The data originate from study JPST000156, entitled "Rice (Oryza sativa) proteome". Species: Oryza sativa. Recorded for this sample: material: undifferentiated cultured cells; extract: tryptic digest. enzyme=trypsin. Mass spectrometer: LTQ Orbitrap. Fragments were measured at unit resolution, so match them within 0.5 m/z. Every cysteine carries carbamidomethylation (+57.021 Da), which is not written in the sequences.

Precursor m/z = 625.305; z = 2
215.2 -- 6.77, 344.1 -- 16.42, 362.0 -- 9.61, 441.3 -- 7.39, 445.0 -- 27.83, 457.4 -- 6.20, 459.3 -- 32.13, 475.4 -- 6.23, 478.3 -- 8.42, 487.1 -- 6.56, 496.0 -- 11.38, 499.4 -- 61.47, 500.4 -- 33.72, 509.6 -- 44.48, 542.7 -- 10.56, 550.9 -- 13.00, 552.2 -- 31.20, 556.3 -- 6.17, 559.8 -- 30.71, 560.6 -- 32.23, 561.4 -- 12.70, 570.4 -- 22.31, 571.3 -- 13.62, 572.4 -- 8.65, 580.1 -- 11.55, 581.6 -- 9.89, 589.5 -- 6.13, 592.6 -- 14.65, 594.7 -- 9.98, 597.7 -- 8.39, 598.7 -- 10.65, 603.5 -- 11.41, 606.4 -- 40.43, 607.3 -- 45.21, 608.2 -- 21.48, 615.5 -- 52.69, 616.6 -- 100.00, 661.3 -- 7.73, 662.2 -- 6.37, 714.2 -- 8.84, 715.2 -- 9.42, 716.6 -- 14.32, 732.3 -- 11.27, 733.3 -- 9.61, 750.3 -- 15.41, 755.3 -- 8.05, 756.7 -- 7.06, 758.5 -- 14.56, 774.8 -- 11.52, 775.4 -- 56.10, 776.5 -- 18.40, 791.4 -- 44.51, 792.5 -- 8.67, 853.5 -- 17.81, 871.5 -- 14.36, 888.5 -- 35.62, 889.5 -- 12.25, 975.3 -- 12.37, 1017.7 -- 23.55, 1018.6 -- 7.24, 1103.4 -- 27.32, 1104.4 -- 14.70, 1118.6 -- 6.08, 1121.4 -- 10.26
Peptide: MTELCRPSQK - 99%
Modifications: only the fixed ones
Elemental formula: C50H88N16O17S2
Explained intensity: 48%
Cleavages seen: 7 of 9
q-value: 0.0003
Neutral mass: 1248.595 Da
Residues the ladder does not order: P7-Q9
Peak assignments: 215.2: b2-H2O | 441.3: y4-H2O | 445.0: y7++ or b7++ | 457.4: b4-H2O | 459.3: y4 | 475.4: b4 | 509.6: y8++ | 559.8: y9++ | 615.5: y5 | 616.6: p-H2O++ | 758.5: y6-NH3 | 775.4: y6 | 776.5: y6 13C | 791.4: b6 | 792.5: b6 13C | 871.5: b7-NH3 or y7-NH3 | 888.5: y7 | 889.5: y7 13C | 1017.7: y8 | 1018.6: y8 13C | 1103.4: b9 | 1104.4: b9 13C | 1118.6: y9